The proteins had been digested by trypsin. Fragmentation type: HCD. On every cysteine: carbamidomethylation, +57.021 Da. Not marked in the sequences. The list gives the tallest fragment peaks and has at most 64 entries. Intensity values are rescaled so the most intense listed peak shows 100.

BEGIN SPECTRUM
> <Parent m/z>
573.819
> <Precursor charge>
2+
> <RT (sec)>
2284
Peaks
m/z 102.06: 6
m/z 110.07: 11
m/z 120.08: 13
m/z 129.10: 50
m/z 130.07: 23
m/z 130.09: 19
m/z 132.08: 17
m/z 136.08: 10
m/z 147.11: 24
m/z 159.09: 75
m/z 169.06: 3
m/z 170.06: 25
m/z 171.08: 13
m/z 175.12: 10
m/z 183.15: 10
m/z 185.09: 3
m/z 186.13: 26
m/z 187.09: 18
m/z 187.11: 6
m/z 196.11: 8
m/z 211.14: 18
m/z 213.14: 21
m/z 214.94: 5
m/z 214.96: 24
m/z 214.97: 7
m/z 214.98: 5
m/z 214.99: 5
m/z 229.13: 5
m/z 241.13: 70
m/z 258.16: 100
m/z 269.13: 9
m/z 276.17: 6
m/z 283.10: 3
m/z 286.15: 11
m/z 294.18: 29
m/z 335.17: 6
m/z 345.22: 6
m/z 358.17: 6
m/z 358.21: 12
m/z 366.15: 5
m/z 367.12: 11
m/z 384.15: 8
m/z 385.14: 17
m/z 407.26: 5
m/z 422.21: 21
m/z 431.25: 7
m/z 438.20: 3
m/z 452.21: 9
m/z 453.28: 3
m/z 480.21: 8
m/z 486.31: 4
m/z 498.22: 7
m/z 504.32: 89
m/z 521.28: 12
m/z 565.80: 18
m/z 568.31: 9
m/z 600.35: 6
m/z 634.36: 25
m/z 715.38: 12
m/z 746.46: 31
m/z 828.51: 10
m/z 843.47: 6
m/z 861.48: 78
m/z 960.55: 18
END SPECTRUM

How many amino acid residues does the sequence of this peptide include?
10 residues long.

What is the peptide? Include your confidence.
WVDGGKPLFK
Confidence in the match: high, 99%

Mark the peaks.
120.08 imm F, 129.10 y(1)-18, 130.09 y(1)-17, 147.11 y(1), 159.09 imm W, 183.15 PL-28 internal, 211.14 PL internal, 258.16 a(2), 276.17 y(2)-18, 286.15 b(2), 294.18 y(2), 345.22 y(6)^2+, 358.17 DGGK internal, 358.21 PLF internal, 407.26 y(3), 431.25 y(8)^2+, 486.31 y(4)-18, 504.32 y(4), 746.46 y(7), 843.47 y(8)-18, 861.48 y(8), 960.55 y(9)